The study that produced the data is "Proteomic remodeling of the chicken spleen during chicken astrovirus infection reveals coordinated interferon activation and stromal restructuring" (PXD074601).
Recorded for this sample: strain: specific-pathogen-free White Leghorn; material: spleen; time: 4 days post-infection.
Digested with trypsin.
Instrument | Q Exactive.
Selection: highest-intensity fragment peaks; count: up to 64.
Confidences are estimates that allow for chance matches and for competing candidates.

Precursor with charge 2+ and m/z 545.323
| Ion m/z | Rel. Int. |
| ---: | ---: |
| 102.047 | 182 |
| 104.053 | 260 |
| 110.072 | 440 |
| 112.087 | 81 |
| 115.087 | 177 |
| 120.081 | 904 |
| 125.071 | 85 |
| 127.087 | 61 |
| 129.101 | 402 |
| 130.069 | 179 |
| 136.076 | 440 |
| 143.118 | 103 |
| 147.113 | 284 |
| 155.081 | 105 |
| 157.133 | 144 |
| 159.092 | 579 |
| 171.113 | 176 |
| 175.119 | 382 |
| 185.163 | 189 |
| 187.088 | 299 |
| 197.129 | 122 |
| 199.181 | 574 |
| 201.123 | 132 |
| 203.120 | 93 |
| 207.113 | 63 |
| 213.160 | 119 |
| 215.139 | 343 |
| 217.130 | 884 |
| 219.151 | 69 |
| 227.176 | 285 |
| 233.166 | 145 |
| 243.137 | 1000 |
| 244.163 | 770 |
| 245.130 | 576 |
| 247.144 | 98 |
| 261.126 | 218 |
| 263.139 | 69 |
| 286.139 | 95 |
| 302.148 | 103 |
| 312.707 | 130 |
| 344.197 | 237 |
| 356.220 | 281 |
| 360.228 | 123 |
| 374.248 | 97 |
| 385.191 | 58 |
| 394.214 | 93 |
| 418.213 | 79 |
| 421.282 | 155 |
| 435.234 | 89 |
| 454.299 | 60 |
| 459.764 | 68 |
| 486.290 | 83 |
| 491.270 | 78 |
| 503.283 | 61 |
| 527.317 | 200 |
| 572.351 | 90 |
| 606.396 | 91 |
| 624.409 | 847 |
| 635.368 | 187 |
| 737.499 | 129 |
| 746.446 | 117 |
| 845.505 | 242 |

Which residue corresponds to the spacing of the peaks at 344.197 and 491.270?
Here the gap is 147.073, a match for phenylalanine (F) with its residue mass of 147.068.

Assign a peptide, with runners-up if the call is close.
PFVFILEPK
Match probability: 98%

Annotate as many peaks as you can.
immonium F 120.081
a2 217.130
y2 244.163
b2 245.130
y1-H2O 129.101
y1 147.113
int ILE 356.220
y7 845.505
b3 344.197
int VFI 360.228
y6 746.446
int FVF 394.214
y4 486.290
b4 491.270
int FILE 503.283

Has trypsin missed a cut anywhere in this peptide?
It has none.

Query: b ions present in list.
b2, b3 and b4.